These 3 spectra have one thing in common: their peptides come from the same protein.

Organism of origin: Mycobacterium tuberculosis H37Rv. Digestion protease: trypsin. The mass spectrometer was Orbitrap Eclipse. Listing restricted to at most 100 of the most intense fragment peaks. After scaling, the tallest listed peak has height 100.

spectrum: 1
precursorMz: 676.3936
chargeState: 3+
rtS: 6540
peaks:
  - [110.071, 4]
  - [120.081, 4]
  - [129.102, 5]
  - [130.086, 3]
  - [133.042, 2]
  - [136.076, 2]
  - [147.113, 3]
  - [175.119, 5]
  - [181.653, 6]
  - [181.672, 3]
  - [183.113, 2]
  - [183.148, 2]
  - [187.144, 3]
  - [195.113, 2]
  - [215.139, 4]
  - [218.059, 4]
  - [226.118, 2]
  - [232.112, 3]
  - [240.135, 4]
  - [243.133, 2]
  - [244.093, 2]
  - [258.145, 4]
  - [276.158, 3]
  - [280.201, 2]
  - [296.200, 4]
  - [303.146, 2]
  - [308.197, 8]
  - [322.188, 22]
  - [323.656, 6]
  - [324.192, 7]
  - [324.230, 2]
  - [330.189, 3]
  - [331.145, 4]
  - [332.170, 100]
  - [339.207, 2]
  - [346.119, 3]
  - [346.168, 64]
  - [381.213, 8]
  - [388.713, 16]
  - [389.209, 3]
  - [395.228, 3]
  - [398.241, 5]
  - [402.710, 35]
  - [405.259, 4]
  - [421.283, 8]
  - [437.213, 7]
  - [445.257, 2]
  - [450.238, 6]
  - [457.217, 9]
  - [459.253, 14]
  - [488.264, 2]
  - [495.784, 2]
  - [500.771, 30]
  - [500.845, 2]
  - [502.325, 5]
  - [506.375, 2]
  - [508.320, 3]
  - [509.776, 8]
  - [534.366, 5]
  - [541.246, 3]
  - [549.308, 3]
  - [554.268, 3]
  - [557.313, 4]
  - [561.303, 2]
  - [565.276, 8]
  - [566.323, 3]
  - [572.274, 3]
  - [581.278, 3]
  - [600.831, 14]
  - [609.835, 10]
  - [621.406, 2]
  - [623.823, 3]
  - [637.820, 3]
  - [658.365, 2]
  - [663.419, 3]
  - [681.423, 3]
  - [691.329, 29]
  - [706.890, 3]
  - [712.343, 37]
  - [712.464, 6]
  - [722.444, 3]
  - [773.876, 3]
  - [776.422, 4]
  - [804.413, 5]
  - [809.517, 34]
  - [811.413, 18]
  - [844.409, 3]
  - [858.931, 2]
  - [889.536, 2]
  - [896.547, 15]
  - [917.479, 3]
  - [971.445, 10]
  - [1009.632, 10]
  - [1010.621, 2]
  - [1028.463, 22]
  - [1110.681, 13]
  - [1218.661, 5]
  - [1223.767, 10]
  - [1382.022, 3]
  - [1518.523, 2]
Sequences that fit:
  GRENPHILTLSPPILLEK (prob. 99%)
Labelled peaks:
y1+ +K: 147.113
y2+ +E: 276.158
y4+ +LL: 502.325
y6+ +PI: 712.464
y7+ +P: 809.517
y7++: 405.259
y8+ +S: 896.547
y9+ +L: 1009.632
y10+ +T: 1110.681
y11+ +L: 1223.767
b4+: 457.217
b5+ +P: 554.268
b6+ +H: 691.329
b6++: 346.168
b7+ +I: 804.413
b7++: 402.710
b8++ +L: 459.253
b9++ +T: 509.776
b10++ +L: 566.323
b11+ +S: 1218.661
b11++: 609.835
b12++ +P: 658.365
b13++ +P: 706.890
y1-H2O+: 129.102
y1-NH3+: 130.086
y2-H2O+: 258.145
b9-H2O++: 500.771
b10-H2O++: 557.313
b11-H2O++: 600.831
a7+: 776.422
LT-CO internal: 187.144
PP internal: 195.113
LT internal: 215.139
LE internal: 243.133
EN internal: 244.093
PPI internal: 308.197
PIL internal: 324.230
LSPP internal: 395.228
PPIL internal: 421.283
PPILL internal: 534.366
immonium H: 110.071

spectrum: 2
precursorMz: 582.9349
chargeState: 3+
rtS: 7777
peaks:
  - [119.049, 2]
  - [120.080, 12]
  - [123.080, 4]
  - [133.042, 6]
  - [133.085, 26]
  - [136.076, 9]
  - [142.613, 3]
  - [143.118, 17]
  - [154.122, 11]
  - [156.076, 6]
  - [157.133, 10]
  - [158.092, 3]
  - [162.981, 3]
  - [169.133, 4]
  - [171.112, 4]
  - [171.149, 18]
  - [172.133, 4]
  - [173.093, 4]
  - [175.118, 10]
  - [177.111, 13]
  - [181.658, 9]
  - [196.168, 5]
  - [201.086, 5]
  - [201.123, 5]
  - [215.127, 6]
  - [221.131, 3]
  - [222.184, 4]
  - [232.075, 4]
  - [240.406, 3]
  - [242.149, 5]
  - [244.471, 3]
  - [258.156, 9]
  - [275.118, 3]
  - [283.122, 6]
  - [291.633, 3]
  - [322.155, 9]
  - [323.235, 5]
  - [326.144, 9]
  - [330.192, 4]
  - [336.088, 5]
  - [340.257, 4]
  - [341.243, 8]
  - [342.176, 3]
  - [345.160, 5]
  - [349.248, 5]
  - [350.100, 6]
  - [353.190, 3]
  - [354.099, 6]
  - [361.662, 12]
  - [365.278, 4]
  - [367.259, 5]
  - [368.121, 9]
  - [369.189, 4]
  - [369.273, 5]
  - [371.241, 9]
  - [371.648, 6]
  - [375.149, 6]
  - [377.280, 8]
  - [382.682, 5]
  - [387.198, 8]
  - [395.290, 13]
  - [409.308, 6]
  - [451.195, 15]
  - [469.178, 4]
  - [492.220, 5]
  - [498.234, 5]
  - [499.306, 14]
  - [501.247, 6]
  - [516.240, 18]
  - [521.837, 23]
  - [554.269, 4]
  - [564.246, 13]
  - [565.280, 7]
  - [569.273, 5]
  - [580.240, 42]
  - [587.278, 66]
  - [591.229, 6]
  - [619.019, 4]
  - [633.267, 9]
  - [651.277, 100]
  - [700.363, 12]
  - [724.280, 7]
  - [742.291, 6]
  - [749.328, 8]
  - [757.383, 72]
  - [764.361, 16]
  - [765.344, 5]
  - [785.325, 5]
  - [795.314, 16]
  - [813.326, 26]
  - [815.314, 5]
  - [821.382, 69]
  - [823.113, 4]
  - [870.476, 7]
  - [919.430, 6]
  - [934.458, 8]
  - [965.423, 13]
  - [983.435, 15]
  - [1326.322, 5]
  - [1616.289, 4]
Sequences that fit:
  YGM(ox)TLC(cam)ALGIAEEM(ox)R (prob. 99%)
Labelled peaks:
y1+ +R: 175.118
y2+ +M(ox): 322.155
y3+ +E: 451.195
y4+ +E: 580.240
y5+ +A: 651.277
y5++: 326.144
y6+ +I: 764.361
y6++: 382.682
y7+ +G: 821.382
y8+ +L: 934.458
b3+ +YGM(ox): 368.121
b4+ +T: 469.178
b6+ +LC(cam): 742.291
b7+ +A: 813.326
b9+ +LG: 983.435
y1-NH3+: 158.092
y2-CH4SO+: 258.156
y3-CH4SO+: 387.198
y4-CH4SO+: 516.240
y5-CH4SO+: 587.278
y5-H2O+: 633.267
y6-CH4SO+: 700.363
y7-CH4SO+: 757.383
b5-H2O+: 564.246
b6-H2O+: 724.280
b7-CH4SO+: 749.328
b7-H2O+: 795.314
b9-CH4SO+: 919.430
b9-H2O+: 965.423
ALG internal: 242.149
LC(cam)A internal: 345.160
immonium C(cam): 133.042
immonium Y: 136.076

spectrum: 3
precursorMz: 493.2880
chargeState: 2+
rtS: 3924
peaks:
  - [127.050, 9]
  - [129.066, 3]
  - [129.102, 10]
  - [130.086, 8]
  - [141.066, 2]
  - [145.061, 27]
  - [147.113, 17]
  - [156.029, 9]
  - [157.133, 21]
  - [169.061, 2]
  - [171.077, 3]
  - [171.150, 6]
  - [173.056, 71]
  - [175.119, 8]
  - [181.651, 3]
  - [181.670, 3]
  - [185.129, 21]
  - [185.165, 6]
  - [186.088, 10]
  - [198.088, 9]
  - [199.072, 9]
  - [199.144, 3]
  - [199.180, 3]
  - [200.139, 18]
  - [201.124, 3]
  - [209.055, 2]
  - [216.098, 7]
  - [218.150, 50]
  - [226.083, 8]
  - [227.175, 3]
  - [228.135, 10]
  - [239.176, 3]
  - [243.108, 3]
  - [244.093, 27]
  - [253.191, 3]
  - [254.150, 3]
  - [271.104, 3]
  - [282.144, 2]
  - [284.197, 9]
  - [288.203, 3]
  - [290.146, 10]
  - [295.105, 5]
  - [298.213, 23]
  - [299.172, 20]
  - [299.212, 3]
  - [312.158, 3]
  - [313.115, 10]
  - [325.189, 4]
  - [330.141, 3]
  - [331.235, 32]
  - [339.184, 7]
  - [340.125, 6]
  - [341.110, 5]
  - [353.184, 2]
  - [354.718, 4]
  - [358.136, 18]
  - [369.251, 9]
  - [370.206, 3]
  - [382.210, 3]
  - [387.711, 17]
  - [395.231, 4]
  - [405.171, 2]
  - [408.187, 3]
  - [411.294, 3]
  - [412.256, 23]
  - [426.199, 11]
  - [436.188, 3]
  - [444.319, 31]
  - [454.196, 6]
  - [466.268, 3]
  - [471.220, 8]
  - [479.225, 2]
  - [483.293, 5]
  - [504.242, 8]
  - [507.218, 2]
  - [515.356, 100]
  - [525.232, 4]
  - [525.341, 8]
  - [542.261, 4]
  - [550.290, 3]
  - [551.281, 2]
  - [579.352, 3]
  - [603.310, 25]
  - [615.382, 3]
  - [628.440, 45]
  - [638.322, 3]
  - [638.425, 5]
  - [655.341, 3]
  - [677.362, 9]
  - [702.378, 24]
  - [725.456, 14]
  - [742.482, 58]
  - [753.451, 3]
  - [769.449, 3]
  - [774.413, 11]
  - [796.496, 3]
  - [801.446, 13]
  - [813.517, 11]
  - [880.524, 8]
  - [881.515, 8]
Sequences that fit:
  DGANIALIAK (prob. 99%)
Labelled peaks:
y1+ +K: 147.113
y2+ +A: 218.150
y3+ +I: 331.235
y4+ +L: 444.319
y5+ +A: 515.356
y6+ +I: 628.440
y7+ +N: 742.482
y8+ +A: 813.517
b2+ +DG: 173.056
b3+ +A: 244.093
b4+ +N: 358.136
b5+ +I: 471.220
b6+ +A: 542.261
b7+ +L: 655.341
y1-H2O+: 129.102
y1-NH3+: 130.086
y2-H2O+: 200.139
y2-NH3+: 201.124
y7-NH3+: 725.456
y8-NH3+: 796.496
b3-H2O+: 226.083
b4-H2O+: 340.125
b4-NH3+: 341.110
b5-NH3+: 454.196
b6-NH3+: 525.232
a2+: 145.061
a3+: 216.098
a4+: 330.141
GA internal: 129.066
IA-CO internal: 157.133
IA internal: 185.129
AN internal: 186.088
LI-CO internal: 199.180
LI internal: 227.175
NI internal: 228.135
GAN internal: 243.108
IAL internal: 298.213
ANI internal: 299.172
ALIA internal: 369.251
ANIA internal: 370.206
IALI internal: 411.294
NIAL internal: 412.256

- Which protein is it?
  Possible iron-regulated short-chain dehydrogenase/reductase (Rv3224, O05842).

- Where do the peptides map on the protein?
  DGANIALIAK (28-37), GRENPHILTLSPPILLEK (137-154), YGMTLCALGIAEEMR (167-181).

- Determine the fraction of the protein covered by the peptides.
  The sequence coverage is 43 of 282 residues, equal to 15%.